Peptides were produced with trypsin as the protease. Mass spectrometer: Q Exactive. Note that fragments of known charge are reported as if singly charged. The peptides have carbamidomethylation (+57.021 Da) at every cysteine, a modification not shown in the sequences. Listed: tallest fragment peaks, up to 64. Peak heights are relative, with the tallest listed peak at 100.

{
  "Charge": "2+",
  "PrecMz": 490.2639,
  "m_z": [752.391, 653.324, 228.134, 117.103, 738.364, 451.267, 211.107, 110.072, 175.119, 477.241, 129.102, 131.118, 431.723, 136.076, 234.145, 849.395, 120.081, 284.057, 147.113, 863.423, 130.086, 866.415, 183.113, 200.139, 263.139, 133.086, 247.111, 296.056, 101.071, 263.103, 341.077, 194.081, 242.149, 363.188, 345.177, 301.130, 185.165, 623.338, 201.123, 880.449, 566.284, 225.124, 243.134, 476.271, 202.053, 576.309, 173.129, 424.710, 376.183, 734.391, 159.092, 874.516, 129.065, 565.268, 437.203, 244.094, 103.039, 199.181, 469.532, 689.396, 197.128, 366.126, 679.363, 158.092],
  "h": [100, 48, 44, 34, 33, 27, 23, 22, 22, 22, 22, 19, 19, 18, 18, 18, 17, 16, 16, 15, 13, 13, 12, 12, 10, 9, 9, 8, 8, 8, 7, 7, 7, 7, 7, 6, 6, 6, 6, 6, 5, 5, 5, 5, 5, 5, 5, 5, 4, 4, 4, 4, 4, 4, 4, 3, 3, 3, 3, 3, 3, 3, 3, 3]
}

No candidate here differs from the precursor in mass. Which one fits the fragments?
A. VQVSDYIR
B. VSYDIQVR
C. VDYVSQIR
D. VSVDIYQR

Answer: A (VQVSDYIR). A count of matched b and y ions gives 6 for A, 2 for B, 3 for C and 2 for D.

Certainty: 99%
Ions assigned: 101.071 immonium Q, 136.076 immonium Y, 158.092 y1-NH3, 175.119 y1, 200.139 a2, 211.107 b2-NH3, 228.134 b2, 366.126 internal-SDY, 431.723 y7-H2O^2+, 451.267 y3, 653.324 y5, 734.391 y6-H2O, 752.391 y6, 863.423 y7-NH3, 880.449 y7